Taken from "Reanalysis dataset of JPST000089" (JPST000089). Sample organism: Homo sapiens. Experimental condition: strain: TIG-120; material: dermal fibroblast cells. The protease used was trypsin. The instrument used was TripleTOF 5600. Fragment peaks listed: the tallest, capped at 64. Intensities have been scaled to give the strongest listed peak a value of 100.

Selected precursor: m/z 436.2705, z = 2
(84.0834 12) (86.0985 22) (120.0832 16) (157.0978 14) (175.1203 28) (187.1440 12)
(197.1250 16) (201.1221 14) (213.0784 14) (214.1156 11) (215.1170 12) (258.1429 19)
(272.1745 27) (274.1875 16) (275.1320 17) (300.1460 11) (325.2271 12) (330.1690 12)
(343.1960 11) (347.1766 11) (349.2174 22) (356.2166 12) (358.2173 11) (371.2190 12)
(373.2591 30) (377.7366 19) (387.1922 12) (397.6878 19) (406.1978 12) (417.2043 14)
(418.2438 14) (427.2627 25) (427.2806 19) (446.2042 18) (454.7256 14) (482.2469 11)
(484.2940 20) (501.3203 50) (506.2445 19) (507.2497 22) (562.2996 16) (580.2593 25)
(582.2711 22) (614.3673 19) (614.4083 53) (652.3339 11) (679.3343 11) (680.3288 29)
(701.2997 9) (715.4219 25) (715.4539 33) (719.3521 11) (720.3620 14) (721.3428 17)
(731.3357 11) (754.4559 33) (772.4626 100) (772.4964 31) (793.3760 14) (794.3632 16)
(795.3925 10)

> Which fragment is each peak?
86.0985 is imm(L/I) | 157.0978 is b2 | 175.1203 is y1 | 258.1429 is b3 | 274.1875 is y2 | 349.2174 is y6-H2O++ | 373.2591 is y3 | 377.7366 is y7-H2O++ | 427.2627 is precursor-H2O++ | 484.2940 is y4-NH3 | 501.3203 is y4 | 614.4083 is y5 | 715.4539 is y6 | 754.4559 is y7-H2O | 772.4626 is y7

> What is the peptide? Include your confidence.
VGTLQVVR (confident)

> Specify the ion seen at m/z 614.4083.
m/z 614.4083 is assigned as y5, that is, the last 5 residues (LQVVR), charge 1+.

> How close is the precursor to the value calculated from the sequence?
Taking 436.2716 as the calculated m/z, the error equals -2.6 ppm.

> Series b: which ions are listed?
b2 and b3.

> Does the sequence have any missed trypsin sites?
No site was missed.